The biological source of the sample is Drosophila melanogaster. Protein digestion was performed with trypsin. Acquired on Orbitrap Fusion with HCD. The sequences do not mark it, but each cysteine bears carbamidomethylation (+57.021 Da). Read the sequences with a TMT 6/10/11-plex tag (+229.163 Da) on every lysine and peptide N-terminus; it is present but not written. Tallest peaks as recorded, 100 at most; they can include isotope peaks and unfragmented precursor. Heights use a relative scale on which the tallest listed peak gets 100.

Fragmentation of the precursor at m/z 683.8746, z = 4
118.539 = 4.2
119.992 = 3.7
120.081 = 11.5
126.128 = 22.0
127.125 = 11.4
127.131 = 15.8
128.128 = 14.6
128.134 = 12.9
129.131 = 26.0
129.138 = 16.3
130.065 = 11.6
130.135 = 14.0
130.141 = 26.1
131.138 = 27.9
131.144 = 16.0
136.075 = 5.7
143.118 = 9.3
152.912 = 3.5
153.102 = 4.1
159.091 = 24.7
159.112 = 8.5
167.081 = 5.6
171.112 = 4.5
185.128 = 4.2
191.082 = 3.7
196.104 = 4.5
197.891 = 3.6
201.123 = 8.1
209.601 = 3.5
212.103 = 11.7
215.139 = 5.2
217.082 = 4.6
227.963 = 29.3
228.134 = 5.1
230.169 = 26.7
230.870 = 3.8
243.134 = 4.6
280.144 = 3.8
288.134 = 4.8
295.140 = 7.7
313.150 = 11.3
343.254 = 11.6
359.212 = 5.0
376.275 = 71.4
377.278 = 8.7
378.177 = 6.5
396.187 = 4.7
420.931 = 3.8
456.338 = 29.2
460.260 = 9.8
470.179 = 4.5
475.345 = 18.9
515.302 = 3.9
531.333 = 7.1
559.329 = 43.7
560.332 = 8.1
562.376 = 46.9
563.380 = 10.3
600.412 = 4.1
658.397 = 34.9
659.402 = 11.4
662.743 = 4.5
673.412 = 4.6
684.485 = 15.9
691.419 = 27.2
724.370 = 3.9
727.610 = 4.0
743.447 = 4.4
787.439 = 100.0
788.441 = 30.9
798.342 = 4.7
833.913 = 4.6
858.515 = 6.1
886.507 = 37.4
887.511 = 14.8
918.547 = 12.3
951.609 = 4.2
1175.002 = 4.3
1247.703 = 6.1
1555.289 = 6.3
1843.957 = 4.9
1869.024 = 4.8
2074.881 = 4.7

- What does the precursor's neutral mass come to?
  It is 2731.469 Da, since (m/z − 1.00728) × 4 gives that value.

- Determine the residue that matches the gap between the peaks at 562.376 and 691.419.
  Observed 129.043, residue mass 129.043, matched to glutamate (E).

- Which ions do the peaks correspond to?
  376.275 -> y1, 475.345 -> y2, 562.376 -> y3, 691.419 -> y4, 918.547 -> y7, 1247.703 -> y10, 359.212 -> b1, 460.260 -> b2, 559.329 -> b3, 658.397 -> b4, 787.439 -> b5, 886.507 -> b6, 673.412 -> y4-H2O, 531.333 -> a3, 858.515 -> a6, 143.118 -> internal IG-CO, 171.112 -> internal IG, 201.123 -> internal TV, 212.103 -> internal PN, 215.139 -> internal LE-CO, 217.082 -> internal TD, 228.134 -> internal IGG, 243.134 -> internal LE, 288.134 -> internal TW, 295.140 -> internal PNT-H2O, 313.150 -> internal PNT, 159.091 -> W immonium, 230.169 -> tag ion, 126.128 -> reporter, 127.125 -> reporter, 127.131 -> reporter, 128.128 -> reporter, 128.134 -> reporter, 129.131 -> reporter, 129.138 -> reporter, 130.135 -> reporter, 130.141 -> reporter, 131.138 -> reporter, 131.144 -> reporter, 377.278 -> y1 iso1, 560.332 -> b3 iso1, 563.380 -> y3 iso1, 659.402 -> b4 iso1, 788.441 -> b5 iso1, 887.511 -> b6 iso1

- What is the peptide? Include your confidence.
  ETVVEVPNTTWTDIGGLESVK - confident